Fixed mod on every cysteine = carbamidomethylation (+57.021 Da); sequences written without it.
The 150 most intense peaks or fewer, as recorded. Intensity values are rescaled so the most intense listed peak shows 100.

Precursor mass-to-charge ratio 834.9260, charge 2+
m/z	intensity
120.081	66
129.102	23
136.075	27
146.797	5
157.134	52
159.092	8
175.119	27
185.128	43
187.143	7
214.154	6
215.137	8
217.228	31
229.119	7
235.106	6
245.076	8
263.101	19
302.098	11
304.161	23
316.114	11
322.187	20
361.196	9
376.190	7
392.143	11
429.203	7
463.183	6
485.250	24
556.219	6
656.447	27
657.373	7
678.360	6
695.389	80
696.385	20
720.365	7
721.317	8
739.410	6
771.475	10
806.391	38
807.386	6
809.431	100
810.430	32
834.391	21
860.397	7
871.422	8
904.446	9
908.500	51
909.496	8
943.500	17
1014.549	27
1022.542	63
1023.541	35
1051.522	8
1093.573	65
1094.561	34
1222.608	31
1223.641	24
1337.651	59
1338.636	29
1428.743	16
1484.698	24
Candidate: ALFDEANVNPIYFR (near certain)
Molecular formula: C78H113N19O22
Monoisotopic mass: 1667.8308 Da
Precursor mass error: +4.0 ppm
Explained intensity: 64%
Cleavages seen: 11 of 13
Protein's organism: Streptococcus mutans
Stretches of unproven order: A1-L2, P10-I11
Matched peaks: y1 175.12 | y2 322.19 | y3 485.25 | y5 695.39 | y6 809.43 | y7 908.50 | y8 1022.54 | y9 1093.57 | y10 1222.61 | y11 1337.65 | y12 1484.70 | b2 185.13 | y5-NH3 678.36 | a2 157.13 | internal FD-CO 235.11 | internal DE 245.08 | internal FD 263.10 | internal DEA 316.11 | internal FDE 392.14 | internal FDEA 463.18 | immonium F 120.08 | immonium Y 136.08 | y6 isotope 810.43 | y7 isotope 909.50 | y8 isotope 1023.54

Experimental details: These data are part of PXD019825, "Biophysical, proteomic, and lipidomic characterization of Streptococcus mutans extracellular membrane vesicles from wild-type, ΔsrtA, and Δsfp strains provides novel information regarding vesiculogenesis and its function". This one is from Streptococcus mutans serotype C. Experimental condition: material: cytoplasmic membrane; medium: Terleckyj defined medium; genotype: sfp deletion. The proteins were cleaved with trypsin. The spectra were recorded on Q Exactive HF.